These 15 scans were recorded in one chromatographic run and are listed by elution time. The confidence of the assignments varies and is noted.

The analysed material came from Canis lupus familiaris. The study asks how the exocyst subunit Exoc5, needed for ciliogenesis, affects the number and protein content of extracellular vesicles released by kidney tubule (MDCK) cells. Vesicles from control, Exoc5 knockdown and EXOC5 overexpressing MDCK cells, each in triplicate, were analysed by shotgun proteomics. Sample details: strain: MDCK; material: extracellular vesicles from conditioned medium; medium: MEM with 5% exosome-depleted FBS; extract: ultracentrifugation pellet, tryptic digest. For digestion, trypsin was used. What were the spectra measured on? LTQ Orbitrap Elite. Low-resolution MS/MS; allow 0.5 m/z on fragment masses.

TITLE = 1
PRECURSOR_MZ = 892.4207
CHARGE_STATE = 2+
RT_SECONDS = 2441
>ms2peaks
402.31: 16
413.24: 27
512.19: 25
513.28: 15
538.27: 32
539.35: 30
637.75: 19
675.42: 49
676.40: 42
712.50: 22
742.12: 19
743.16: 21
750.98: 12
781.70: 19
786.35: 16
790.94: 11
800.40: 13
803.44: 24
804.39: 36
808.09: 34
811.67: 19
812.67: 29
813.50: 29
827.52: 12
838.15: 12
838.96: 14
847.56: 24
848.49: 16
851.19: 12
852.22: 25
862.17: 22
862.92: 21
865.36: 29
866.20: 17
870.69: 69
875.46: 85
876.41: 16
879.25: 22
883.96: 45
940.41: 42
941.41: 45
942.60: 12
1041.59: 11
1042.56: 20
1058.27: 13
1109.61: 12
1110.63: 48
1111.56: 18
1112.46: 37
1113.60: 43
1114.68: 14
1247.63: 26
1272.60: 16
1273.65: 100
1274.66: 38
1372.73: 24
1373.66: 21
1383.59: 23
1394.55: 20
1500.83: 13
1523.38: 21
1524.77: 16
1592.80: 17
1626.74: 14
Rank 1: [Carbamidomethyl]-LNQVC[Carbamidomethyl]ATHQHFESR (prob. 45%); or other (prob. 55%)
Fragment matches:
538.27 → y4
675.42 → y5 +H
803.44 → y6 +Q
940.41 → y7 +H
1041.59 → y8 +T
1112.46 → y9 +A
1272.60 → y10 +C[Carbamidomethyl]
413.24 → b3 +[Carbamidomethyl]-LNQ
512.19 → b4 +V
1109.61 → b9
786.35 → y6-NH3

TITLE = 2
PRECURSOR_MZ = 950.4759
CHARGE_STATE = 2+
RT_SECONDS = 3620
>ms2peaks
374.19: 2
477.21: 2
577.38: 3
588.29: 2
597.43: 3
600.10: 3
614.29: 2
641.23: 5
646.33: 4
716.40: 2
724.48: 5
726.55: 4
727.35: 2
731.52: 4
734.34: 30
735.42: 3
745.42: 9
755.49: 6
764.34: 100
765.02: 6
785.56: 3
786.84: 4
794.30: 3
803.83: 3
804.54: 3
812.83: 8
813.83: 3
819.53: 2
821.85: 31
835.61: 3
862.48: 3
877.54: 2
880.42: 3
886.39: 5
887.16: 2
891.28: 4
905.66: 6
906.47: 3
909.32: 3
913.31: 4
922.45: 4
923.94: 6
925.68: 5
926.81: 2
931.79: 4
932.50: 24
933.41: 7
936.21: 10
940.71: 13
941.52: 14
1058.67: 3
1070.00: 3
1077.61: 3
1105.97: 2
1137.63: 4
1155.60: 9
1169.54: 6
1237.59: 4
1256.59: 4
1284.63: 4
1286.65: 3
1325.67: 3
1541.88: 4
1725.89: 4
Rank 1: KEN[Deamidated]SREPLAEVASESPR (prob. 98%)
Molecular formula: C78H130N24O31; Error: +2.0 ppm; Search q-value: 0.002; Order taken from the database: K1-E2, S4-R5, E6-P7, L8-V11, S13-E14, S15-P16
Fragment matches:
646.33 → y6
1058.67 → y10
1284.63 → y12 +EP
764.34 → y14^2+ +SR
821.85 → y15^2+ +N[Deamidated]
1325.67 → b12
1541.88 → b14 +SE
1725.89 → b16 +SP
1237.59 → b11-NH3
588.29 → a5
745.42 → y7 or b6
1155.60 → y11 or b10
941.52 → prec-H2O^2+

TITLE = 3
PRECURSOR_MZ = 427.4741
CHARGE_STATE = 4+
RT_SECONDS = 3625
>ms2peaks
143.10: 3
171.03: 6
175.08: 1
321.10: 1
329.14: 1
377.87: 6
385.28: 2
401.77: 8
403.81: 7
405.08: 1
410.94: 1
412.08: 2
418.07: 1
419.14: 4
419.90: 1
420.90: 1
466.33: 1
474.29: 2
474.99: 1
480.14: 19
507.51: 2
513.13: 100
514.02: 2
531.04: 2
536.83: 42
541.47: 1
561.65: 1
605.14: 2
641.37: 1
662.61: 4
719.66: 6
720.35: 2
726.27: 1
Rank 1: no reliable match

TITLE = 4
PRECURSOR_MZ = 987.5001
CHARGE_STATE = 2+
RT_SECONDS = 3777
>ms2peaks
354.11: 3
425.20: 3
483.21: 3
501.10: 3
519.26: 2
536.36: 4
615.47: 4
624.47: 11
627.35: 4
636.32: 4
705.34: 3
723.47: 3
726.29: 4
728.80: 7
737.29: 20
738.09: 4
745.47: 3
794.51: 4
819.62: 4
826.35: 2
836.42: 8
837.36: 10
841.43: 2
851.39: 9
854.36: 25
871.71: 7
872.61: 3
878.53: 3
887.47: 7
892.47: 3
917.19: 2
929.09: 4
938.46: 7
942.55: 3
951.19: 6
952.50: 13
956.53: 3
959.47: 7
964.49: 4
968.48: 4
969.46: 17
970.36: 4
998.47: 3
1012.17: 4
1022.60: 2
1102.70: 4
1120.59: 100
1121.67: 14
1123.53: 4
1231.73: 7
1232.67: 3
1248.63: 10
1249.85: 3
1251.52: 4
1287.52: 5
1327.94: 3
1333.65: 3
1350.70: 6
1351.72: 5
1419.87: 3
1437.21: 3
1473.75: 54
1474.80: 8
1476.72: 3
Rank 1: VTN[Deamidated]GQPQQPATGAVSGGYIK (prob. 90%); or VTNGQ[Deamidated]PQQPATGAVSGGYIK (prob. 5%)
Too few site-determining ions to place the modification firmly.
Molecular formula: C85H136N24O30; Error: +0.1 ppm; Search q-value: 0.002; Order taken from the database: V1-T2, N3-Q5, P6-Q7, P9-A10, S15-K20
Fragment matches (first sequence):
624.47 → y6
723.47 → y7 +V
794.51 → y8 +A
851.39 → y9 +G
952.50 → y10 +T
1120.59 → y12 +PA
1248.63 → y13 +Q
1473.75 → y15 +PQ
737.29 → y15^2+
887.47 → y18^2+ +N[Deamidated]GQ
501.10 → b5
726.29 → b7 +PQ
854.36 → b8 +Q
1022.60 → b10 +PA
1123.53 → b11 +T
1251.52 → b13 +GA
1350.70 → b14 +V
519.26 → y5-H2O
705.34 → y7-H2O
483.21 → b5-H2O
836.42 → b8-H2O
837.36 → b8-NH3
1333.65 → b14-NH3
1476.72 → b16-H2O
826.35 → a8
1121.67 → y12 M+1
1351.72 → b14 M+1
1474.80 → y15 M+1

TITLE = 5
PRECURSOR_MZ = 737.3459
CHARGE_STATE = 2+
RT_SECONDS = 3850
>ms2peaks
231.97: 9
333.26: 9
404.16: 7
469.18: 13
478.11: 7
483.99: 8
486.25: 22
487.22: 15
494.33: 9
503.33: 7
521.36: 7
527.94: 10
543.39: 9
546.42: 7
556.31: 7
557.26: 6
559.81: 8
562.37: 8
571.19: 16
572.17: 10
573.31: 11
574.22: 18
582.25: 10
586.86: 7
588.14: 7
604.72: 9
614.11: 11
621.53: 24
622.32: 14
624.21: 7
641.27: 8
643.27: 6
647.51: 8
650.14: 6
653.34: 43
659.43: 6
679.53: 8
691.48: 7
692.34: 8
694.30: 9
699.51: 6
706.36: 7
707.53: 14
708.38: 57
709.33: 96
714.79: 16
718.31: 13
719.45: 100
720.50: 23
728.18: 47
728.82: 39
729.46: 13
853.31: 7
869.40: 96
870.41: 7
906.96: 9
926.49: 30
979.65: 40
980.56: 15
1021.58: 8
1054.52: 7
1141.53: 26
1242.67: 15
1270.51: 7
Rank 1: C[Carbamidomethyl]ATSK[Carbamidomethyl]PMFFAEK (prob. 60%); or C[Carbamidomethyl]ATSKPM[Carbamidomethyl]FFAEK (prob. 10%); or other (prob. 30%)
Too few site-determining ions to place the modification firmly.
Fragment matches (first sequence):
494.33 → y4
641.27 → y5 +F
869.40 → y7 +PM
1054.52 → y8 +K[Carbamidomethyl]
527.94 → y8^2+
1141.53 → y9 +S
1242.67 → y10 +T
231.97 → b2 +C[Carbamidomethyl]A
333.26 → b3 +T
624.21 → y5-NH3
588.14 → b5-NH3
728.18 → prec-H2O^2+
870.41 → y7 M+1

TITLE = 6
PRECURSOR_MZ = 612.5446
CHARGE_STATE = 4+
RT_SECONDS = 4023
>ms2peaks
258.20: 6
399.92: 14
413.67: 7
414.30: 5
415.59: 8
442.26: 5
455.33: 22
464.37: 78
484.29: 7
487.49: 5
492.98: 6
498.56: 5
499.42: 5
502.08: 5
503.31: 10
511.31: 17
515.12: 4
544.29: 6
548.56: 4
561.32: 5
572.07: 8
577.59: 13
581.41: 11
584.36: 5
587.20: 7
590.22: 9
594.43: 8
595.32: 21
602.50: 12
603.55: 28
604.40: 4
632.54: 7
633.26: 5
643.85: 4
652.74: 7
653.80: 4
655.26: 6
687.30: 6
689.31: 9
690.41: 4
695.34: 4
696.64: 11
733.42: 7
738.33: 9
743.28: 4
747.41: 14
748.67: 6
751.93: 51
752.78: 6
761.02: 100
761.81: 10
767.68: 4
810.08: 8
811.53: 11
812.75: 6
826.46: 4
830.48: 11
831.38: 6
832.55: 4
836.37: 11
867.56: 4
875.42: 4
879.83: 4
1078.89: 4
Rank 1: [Carbamidomethyl]-NRDFVHFDDTSEPPTETVRK (prob. 60%); or NRD[Carbamidomethyl]FVHFDDTSEPPTETVRK (prob. 15%); or other (prob. 25%)
Too few site-determining ions to place the modification firmly.
Fragment matches (first sequence):
503.31 → y4
632.54 → y5 +E
733.42 → y6 +T
830.48 → y7 +P
464.37 → y8^2+ +P
738.33 → y13^2+
811.53 → y14^2+ +F
590.22 → b4
689.31 → b5 +V
826.46 → b6 +H
602.50 → b9^2+ +FDD
652.74 → b10^2+ +T
696.64 → b11^2+ +S
761.02 → b12^2+ +E
751.93 → b12-H2O^2+
690.41 → b5 M+1
831.38 → y7 M+1

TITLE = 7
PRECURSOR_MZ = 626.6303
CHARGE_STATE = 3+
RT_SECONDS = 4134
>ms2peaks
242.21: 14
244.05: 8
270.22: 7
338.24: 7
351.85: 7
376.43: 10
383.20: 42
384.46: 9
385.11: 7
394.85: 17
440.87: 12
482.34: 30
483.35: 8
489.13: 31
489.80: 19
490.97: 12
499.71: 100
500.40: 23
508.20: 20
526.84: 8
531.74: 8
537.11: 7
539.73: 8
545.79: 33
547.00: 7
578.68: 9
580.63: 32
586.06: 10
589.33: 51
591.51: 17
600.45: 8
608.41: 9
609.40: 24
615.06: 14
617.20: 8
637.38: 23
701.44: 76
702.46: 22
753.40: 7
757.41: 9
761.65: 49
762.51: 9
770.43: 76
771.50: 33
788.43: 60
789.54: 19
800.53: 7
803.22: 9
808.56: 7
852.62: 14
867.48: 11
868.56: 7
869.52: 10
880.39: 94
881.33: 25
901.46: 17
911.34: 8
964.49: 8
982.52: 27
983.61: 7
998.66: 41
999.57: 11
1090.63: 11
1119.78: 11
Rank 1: [Carbamidomethyl]-HQGPC[Carbamidomethyl]DQPLSPC[Carbamidomethyl]LGVR (prob. 60%); or H[Carbamidomethyl]QGPC[Carbamidomethyl]DQPLSPC[Carbamidomethyl]LGVR (prob. 10%); or other (prob. 30%)
Too few site-determining ions to place the modification firmly.
Fragment matches (first sequence):
701.44 → y6
788.43 → y7 +S
394.85 → y7^2+
901.46 → y8 +L
998.66 → y9 +P
499.71 → y9^2+
637.38 → b5
880.39 → b7 +DQ
440.87 → b7^2+
489.13 → b8^2+ +P
1090.63 → b9 +L
545.79 → b9^2+
589.33 → b10^2+ +S
803.22 → b14^2+
852.62 → b15^2+ +V
702.46 → y6 M+1
789.54 → y7 M+1
881.33 → b7 M+1
999.57 → y9 M+1

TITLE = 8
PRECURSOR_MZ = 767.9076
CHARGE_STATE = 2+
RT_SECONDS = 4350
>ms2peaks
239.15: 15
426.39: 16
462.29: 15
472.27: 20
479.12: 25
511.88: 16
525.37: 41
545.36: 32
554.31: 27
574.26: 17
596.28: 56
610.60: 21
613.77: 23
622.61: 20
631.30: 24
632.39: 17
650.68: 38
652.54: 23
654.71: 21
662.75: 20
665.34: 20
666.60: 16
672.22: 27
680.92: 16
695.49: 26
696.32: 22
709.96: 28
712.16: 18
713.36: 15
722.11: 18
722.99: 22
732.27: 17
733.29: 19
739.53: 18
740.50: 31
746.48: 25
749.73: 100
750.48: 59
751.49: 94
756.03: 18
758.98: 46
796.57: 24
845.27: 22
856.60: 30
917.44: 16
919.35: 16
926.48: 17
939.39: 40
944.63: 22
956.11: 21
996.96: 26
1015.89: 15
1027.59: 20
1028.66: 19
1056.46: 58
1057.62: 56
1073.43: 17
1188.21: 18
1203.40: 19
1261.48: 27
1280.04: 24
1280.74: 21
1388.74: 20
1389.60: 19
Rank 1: VRPGADVTFIC[Carbamidomethyl]TAK (prob. 99%)
Molecular formula: C67H111N19O20S; Error: +2.1 ppm; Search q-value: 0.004; Specificity: one end was not made by the enzyme; Order taken from the database: V1-D6, F9-I10, C11-A13
Fragment matches:
479.12 → y4
739.53 → y6 +FI
939.39 → y8 +VT
596.28 → b6
695.49 → b7 +V
796.57 → b8 +T
1056.46 → b10 +FI
1388.74 → b13 +C[Carbamidomethyl]TA
574.26 → y5-H2O
239.15 → b2-NH3
926.48 → b9-NH3
758.98 → prec-H2O^2+
1389.60 → b13 M+1

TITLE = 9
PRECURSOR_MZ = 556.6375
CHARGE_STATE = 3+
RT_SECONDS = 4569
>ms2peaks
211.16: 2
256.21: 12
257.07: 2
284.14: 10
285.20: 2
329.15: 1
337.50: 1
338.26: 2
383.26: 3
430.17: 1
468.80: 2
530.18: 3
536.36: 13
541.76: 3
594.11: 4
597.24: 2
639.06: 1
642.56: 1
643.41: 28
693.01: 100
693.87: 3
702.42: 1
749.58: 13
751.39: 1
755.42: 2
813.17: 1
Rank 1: [Carbamidomethyl]-LLVVDPDADERLQK (prob. 80%); or other (prob. 20%)
Fragment matches:
536.36 → y9^2+
594.11 → y10^2+ +D
643.41 → y11^2+ +V
693.01 → y12^2+ +V
749.58 → y13^2+ +L
284.14 → b2 +[Carbamidomethyl]-LL
383.26 → b3 +V
256.21 → a2

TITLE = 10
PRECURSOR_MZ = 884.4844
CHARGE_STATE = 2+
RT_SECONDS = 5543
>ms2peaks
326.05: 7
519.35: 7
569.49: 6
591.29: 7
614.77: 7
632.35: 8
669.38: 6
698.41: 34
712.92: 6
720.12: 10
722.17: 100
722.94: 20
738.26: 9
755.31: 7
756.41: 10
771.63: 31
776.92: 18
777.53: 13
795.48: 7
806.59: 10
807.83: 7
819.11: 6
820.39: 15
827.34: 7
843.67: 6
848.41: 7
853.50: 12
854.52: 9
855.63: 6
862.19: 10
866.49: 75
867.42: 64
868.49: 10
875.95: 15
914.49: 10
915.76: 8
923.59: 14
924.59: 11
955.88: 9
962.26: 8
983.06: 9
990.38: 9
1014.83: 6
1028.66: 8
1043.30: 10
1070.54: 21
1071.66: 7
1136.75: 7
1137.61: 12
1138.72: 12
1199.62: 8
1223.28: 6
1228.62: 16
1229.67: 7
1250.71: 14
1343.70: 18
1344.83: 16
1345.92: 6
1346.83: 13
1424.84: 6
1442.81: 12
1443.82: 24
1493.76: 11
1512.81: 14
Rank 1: LLVVDK[Carbamidomethyl]ETDEFFKK (prob. 65%); or LLVVDKE[Carbamidomethyl]TDEFFKK (prob. 5%); or other (prob. 30%)
Too few site-determining ions to place the modification firmly.
Fragment matches (first sequence):
569.49 → y4
698.41 → y5 +E
914.49 → y7 +TD
1228.62 → y9 +K[Carbamidomethyl]E
614.77 → y9^2+
1343.70 → y10 +D
1442.81 → y11 +V
722.17 → y11^2+
771.63 → y12^2+ +V
1070.54 → b9
1199.62 → b10 +E
1346.83 → b11 +F
1493.76 → b12 +F
795.48 → y6-H2O
1424.84 → y11-H2O
712.92 → y11-H2O^2+
819.11 → y13-H2O^2+
1071.66 → b9 M+1
1229.67 → y9 M+1
1344.83 → y10 M+1

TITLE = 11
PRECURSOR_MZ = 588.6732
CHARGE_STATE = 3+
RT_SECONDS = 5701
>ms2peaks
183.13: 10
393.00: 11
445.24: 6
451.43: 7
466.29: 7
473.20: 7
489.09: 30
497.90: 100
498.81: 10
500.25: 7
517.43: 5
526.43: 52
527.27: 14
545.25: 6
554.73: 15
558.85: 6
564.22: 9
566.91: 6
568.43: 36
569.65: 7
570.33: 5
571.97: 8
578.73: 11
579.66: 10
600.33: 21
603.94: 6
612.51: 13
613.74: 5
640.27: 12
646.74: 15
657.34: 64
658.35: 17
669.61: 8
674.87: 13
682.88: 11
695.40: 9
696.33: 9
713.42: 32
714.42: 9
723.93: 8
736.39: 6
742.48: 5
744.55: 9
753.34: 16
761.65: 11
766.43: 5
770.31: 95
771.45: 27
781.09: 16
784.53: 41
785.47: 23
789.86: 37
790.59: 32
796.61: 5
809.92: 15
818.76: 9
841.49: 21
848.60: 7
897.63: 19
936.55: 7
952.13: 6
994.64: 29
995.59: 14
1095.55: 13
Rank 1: unknown

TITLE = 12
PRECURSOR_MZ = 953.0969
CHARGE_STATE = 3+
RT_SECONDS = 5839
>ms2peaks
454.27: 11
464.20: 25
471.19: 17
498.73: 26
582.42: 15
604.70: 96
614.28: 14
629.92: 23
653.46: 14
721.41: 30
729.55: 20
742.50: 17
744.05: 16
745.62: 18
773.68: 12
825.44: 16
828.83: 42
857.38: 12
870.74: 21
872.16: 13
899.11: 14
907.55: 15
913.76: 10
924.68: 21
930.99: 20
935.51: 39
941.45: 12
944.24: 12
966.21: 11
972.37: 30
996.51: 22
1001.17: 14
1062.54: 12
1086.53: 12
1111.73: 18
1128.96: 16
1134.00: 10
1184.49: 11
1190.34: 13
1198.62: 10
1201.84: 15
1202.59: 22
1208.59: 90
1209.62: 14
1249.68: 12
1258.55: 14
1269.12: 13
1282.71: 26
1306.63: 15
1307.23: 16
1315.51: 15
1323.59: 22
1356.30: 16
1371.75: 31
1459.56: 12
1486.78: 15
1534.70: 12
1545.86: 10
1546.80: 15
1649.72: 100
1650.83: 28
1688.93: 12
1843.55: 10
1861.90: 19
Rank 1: ARPEGAFQN[Deamidated]NDGLYDPDC[Carbamidomethyl]DEKGLFK (prob. 70%); or ARPEGAFQNN[Deamidated]DGLYDPDC[Carbamidomethyl]DEKGLFK (prob. 30%)
Too few site-determining ions to place the modification firmly.
Fragment matches (first sequence):
464.20 → y4
721.41 → y6 +EK
996.51 → y8 +C[Carbamidomethyl]D
498.73 → y8^2+
1111.73 → y9 +D
1208.59 → y10 +P
604.70 → y10^2+
1323.59 → y11 +D
1486.78 → y12 +Y
744.05 → y12^2+
828.83 → y14^2+ +GL
1001.17 → y17^2+ +N[Deamidated]ND
1202.59 → y21^2+
1315.51 → y23^2+ +PE
454.27 → b4
582.42 → b6 +GA
729.55 → b7 +F
857.38 → b8 +Q
972.37 → b9 +N[Deamidated]
1086.53 → b10 +N
1258.55 → b12 +DG
629.92 → b12^2+
1371.75 → b13 +L
1534.70 → b14 +Y
1649.72 → b15 +D
825.44 → b15^2+
1861.90 → b17 +PD
1282.71 → b23^2+
1356.30 → b24^2+ +F
1184.49 → b11-NH3
1306.63 → y11-NH3 or y23-H2O^2+
1209.62 → y10 M+1
1650.83 → b15 M+1

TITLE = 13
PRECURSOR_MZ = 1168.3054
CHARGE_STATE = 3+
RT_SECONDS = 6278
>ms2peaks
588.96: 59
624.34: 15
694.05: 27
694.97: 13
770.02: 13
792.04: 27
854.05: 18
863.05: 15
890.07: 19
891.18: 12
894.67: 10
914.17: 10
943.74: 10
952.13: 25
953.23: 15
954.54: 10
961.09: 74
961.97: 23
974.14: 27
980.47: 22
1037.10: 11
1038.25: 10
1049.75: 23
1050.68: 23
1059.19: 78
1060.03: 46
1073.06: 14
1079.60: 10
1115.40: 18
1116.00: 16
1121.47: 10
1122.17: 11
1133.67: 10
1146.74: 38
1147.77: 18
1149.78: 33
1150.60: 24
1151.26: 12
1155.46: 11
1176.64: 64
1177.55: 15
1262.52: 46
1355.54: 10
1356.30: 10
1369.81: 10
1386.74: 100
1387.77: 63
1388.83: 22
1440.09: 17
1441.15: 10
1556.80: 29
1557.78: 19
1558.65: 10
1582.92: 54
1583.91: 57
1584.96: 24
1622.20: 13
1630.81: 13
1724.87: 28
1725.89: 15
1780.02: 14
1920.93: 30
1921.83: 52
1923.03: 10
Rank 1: GPRPTDTPSAPSPPPTPAPVPVPLPPSTPAPVSVPK (prob. 90%)
Molecular formula: C161H256N40O47; Error: +2.1 ppm; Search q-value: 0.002; Specificity: one end was not made by the enzyme; Order taken from the database: P2-D6, T7-A10, P11-P14, P15-T16, P17-A18, P19-V20, P21-V22, P23-L24, P26-T28, P29-V34, P35-K36
Fragment matches:
1079.60 → y11
1176.64 → y12 +P
588.96 → y12^2+
1386.74 → y14 +PL
694.05 → y14^2+
1582.92 → y16 +PV
792.04 → y16^2+
890.07 → y18^2+ +PV
974.14 → y20^2+ +PA
1073.06 → y22^2+ +PT
1262.52 → y26^2+
1149.78 → y35^3+
624.34 → b6
980.47 → b10
1556.80 → b16
1724.87 → b18 +PA
863.05 → b18^2+
1920.93 → b20 +PV
961.09 → b20^2+
1059.19 → b22^2+ +PV
1355.54 → b28^2+
1630.81 → b34^2+
1369.81 → y14-NH3
854.05 → b18-H2O^2+
952.13 → b20-H2O^2+
1177.55 → y12 M+1
1387.77 → y14 M+1
1557.78 → b16 M+1
1583.91 → y16 M+1
1725.89 → b18 M+1

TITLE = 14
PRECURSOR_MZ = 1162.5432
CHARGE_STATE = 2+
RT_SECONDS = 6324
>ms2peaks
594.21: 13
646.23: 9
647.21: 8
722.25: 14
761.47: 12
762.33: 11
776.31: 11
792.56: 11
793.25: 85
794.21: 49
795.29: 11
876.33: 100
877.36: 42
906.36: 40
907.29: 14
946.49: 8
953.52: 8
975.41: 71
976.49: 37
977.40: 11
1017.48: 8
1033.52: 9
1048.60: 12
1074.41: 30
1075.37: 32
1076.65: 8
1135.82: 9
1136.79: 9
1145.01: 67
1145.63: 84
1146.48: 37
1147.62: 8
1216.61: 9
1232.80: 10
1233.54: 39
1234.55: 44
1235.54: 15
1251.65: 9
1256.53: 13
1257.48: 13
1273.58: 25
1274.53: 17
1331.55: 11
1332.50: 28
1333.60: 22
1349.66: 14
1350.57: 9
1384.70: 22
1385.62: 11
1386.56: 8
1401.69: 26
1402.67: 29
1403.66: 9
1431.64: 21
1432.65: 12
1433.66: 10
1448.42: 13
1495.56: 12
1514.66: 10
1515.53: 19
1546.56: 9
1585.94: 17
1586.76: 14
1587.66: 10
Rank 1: [Carbamidomethyl]-QFYDQALQQAVVDDEANNAK (prob. 30%); or QFYD[Carbamidomethyl]QALQQAVVDDEANNAK (prob. 25%); or other (prob. 45%)
Too few site-determining ions to place the modification firmly.
Fragment matches (first sequence):
646.23 → y6
876.33 → y8 +DD
975.41 → y9 +V
1074.41 → y10 +V
1145.63 → y11 +A
1273.58 → y12 +Q
1401.69 → y13 +Q
1514.66 → y14 +L
1349.66 → b11
1256.53 → y12-NH3
594.21 → b4-NH3
722.25 → b5-NH3
906.36 → b7-NH3
1033.52 → b8-H2O
1233.54 → b10-NH3
1331.55 → b11-H2O
1332.50 → b11-NH3
1431.64 → b12-NH3
793.25 → b6-NH3 or y15^2+
877.36 → y8 M+1
907.29 → b7-NH3 M+1
976.49 → y9 M+1
1146.48 → y11 M+1
1274.53 → y12 M+1
1333.60 → b11-NH3 M+1
1350.57 → b11 M+1
1432.65 → b12-NH3 M+1

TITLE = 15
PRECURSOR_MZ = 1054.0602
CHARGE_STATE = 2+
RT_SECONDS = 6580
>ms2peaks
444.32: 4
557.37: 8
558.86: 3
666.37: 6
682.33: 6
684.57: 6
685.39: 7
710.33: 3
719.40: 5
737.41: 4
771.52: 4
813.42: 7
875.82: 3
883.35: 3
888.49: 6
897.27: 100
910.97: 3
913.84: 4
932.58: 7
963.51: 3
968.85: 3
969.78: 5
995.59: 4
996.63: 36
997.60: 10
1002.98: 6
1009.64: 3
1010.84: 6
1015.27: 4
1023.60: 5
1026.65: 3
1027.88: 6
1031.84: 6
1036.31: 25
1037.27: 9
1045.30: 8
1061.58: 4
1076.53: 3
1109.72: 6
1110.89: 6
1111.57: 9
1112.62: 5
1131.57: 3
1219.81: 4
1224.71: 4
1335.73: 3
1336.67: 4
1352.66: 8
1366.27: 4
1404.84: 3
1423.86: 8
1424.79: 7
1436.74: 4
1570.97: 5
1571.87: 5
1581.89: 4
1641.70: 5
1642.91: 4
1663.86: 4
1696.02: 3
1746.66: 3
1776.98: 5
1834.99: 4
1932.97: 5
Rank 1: DGAAPN[Deamidated]GSAQQLPQTIIIGVR (prob. 70%); or other (prob. 30%)
Fragment matches:
444.32 → y4
557.37 → y5 +I
771.52 → y7 +TI
996.63 → y9 +PQ
1109.72 → y10 +L
1696.02 → y16
897.27 → y17^2+ +P
932.58 → y18^2+ +A
1111.57 → b12
1336.67 → b14 +PQ
1663.86 → b17 +TII
1776.98 → b18 +I
1932.97 → b20 +GV
1219.81 → y11-H2O
1045.30 → prec-H2O^2+
997.60 → y9 M+1
1112.62 → b12 M+1